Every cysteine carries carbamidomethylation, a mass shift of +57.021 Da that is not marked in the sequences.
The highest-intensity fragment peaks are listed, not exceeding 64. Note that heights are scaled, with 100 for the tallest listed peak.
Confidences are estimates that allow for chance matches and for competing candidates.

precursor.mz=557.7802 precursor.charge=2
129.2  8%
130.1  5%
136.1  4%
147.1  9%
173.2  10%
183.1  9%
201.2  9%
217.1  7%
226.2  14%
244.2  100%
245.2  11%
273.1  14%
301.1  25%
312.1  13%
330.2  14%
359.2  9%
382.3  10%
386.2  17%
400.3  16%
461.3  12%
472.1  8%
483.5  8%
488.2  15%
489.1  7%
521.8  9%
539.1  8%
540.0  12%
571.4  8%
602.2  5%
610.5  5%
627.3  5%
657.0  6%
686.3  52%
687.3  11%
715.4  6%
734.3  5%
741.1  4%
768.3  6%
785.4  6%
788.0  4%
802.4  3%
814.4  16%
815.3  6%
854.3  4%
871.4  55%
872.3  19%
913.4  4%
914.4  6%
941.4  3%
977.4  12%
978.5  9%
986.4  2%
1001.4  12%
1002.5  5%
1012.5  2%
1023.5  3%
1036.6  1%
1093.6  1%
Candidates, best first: {"HYVINEDPK": "almost certain, 99%"}
Mods: none; Error: +0.3 ppm; Matched intensity: 54%; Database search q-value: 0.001
Peak assignments:
y_2 244.2
b_7 871.4
b_2 301.1
b_7 M+1 872.3
b_3 400.3
y_7 814.4
y_4 488.2
a_2 273.1
y_2-H2O 226.2
y_8 977.4
b_3-H2O 382.3
y_1 147.1
y_8 M+1 978.5
y_3 359.2
y_1-H2O 129.2
y_6 715.4
y_7 M+1 815.3
y_5 602.2
b_5 627.3
b_7-NH3 854.3
imm Y 136.1

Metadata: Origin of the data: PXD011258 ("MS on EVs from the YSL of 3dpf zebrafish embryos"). This sample is of Danio rerio origin. The proteins were cleaved with trypsin. The spectra come from LTQ Orbitrap, and fragmentation was by HCD. Fragment masses are of low resolution, good to about 0.5 m/z.